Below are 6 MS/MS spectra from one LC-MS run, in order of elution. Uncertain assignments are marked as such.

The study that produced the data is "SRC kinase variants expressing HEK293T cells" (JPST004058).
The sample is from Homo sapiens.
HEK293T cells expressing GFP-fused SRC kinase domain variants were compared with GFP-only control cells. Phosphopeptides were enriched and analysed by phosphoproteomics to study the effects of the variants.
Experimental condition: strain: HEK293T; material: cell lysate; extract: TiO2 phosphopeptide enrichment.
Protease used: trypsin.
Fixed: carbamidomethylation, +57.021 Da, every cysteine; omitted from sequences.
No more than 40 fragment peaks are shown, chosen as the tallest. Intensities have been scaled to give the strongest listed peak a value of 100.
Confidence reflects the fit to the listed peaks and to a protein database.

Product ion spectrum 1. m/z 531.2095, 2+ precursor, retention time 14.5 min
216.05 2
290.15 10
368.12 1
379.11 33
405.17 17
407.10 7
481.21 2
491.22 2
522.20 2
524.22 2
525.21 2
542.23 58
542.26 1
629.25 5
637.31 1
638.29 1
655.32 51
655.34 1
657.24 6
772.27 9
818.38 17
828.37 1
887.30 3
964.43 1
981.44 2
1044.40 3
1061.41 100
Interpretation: Y[+79.9663]YLHDDR [0.99]
Theoretical neutral mass: 1060.4015 Da
Explained intensity: 95%
Protein's organism: Homo sapiens
Residues whose order the peaks leave open: none
Peak assignments:
ion	m/z
precursor	1061.41
y4	542.23
y5	655.32
a2	379.11
y6	818.38
y3	405.17
y2	290.15
b5	772.27
b2	407.10
b4	657.24
a4	629.25
b6	887.30
y4-NH3	525.21
precursor-H2O++	522.20
y4-H2O	524.22
y5-H2O	637.31
HDD internal	368.12
y5-NH3	638.29

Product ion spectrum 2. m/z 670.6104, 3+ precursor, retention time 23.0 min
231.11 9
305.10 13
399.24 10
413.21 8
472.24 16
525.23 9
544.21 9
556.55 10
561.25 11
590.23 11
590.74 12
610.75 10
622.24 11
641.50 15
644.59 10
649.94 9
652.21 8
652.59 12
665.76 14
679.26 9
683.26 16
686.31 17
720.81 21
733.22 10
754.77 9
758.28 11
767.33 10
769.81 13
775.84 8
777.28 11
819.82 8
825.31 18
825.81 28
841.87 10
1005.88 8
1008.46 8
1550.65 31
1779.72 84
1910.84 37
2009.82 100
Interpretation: TELQS[+79.9663]PEHPLDQHY[+79.9663]R [0.90]
Theoretical neutral mass: 2008.8081 Da
Explained intensity: 46%
Protein's organism: Homo sapiens
Residues whose order the peaks leave open: T1-E2, L3-Q4, P6-D11, Q12-R15
Peak assignments:
ion	m/z
precursor	2009.82
y13	1779.72
y12-NH3++ M+1	825.81
y11-H3PO4++	720.81
y12-NH3++	825.31
y10++	686.31
b4	472.24
y4	683.26
y11++	769.81

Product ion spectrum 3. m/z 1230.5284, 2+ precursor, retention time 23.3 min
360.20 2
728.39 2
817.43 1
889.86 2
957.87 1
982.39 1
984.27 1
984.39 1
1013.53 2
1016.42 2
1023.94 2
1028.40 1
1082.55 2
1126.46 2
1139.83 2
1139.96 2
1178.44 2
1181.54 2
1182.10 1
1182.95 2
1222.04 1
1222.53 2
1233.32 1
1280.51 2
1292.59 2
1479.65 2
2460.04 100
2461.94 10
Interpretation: ALSSAVQASPTS[+79.9663]PGGSPSS[+79.9663]PSSGQR [0.40]; else ALSSAVQASPTS[+79.9663]PGGSPSSPSS[+79.9663]GQR [0.10]; else ALSSAVQASPTS[+79.9663]PGGSPSSPS[+79.9663]SGQR [0.10]; else ALSSAVQASPTS[+79.9663]PGGSPS[+79.9663]SPSSGQR [0.10]
Too few site-determining ions to place the modification firmly.
Peak assignments under the best match:
ion	m/z
precursor	2460.04
y3	360.20
b11	1013.53
y11	1126.46
y13	1280.51
b8	728.39
b12-H3PO4	1082.55
precursor-H3PO4++	1181.54
y19-NH3++	957.87
y9	982.39

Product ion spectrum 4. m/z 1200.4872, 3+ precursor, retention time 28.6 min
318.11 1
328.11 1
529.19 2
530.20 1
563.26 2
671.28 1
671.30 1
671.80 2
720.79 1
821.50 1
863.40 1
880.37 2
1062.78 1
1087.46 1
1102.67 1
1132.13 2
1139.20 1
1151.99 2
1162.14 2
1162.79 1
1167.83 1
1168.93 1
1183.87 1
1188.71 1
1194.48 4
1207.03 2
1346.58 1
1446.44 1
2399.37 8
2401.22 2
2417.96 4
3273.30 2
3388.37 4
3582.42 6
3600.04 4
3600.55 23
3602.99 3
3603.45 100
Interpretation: DPDSNPY[+79.9663]SLLDNTESDQTADTDASESHHSTNR [0.40]; else DPDSNPYS[+79.9663]LLDNTESDQTADTDASESHHSTNR [0.15]
Too few site-determining ions to place the modification firmly.
Peak assignments under the best match:
ion	m/z
precursor-H2O+++	1194.48
y22	2417.96
y10++	563.26
y31+++	1162.14
b5	529.19
y21++	1151.99
b3	328.11
y12++	671.28
precursor-H3PO4+++	1167.83

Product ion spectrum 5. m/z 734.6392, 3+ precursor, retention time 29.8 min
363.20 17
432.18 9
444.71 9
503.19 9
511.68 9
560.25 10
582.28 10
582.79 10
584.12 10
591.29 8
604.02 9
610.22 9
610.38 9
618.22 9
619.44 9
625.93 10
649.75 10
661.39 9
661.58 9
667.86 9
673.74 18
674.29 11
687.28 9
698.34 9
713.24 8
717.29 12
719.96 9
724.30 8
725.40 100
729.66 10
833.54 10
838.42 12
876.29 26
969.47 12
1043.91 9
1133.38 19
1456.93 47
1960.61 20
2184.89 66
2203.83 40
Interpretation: VTDDMY[+79.9663]AEQTENPENPLR [0.60]
Peak assignments:
ion	m/z
y6	725.40
b7	876.29
b9	1133.38
y6++	363.20

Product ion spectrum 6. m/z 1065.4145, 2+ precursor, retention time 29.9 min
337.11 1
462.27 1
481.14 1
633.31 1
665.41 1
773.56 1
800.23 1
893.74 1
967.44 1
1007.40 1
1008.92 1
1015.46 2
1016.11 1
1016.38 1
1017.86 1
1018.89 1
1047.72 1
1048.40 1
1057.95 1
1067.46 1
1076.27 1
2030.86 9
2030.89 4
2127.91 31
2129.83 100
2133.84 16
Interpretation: YS[+79.9663]EPRPWS[+79.9663]STDSDSSLR [0.20]; else YS[+79.9663]EPRPWSSTDS[+79.9663]DSSLR [0.05]; else Y[+79.9663]SEPRPWS[+79.9663]STDSDSSLR [0.05]
Too few site-determining ions to place the modification firmly.
Peak assignments under the best match:
ion	m/z
precursor	2129.83
y9	967.44
y4	462.27